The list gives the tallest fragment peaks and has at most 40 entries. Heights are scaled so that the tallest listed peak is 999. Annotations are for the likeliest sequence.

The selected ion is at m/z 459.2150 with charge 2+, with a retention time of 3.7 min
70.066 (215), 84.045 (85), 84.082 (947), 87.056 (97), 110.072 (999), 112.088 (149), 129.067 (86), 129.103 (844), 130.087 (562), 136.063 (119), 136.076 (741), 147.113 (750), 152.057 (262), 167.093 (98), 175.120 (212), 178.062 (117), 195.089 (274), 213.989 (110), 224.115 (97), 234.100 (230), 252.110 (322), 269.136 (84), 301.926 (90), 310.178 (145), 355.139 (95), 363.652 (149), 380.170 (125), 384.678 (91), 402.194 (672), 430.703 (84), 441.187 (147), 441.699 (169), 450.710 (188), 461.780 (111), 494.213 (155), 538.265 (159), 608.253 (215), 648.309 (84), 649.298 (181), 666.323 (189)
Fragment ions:
- 147.113: y1
- 310.178: y2
- 538.265: y4
- 666.323: y5
- 402.194: y6++
- 430.703: y7++
- 252.110: b3
- 380.170: b4
- 494.213: b5
- 608.253: b6
- 129.103: y1-H2O
- 130.087: y1-NH3
- 649.298: y5-NH3
- 234.100: b3-H2O
- 87.056: a2
- 224.115: a3
- 167.093: int(GH-CO)
- 195.089: int(GH)
- 84.045: imm. Q-NH3
- 84.082: imm. K-NH3
- 110.072: imm. H
- 136.076: imm. Y
Interpretation: GGHQNNYK (90%)
Modified residues: none
Molecular formula: C38H56N14O13
Monoisotopic mass: 916.4151 Da
Error: +0.3 ppm
Explained intensity: 76%
Backbone bonds with an ion: 7 of 7
Residues the ladder does not order: none

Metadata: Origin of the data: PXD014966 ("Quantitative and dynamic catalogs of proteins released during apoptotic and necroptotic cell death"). Source organism: Homo sapiens. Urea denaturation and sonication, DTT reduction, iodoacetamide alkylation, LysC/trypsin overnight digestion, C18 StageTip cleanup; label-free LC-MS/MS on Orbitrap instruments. Sample conditions: time: 7 h; method: label-free. The digestion used trypsin. Precursor fragmentation: HCD.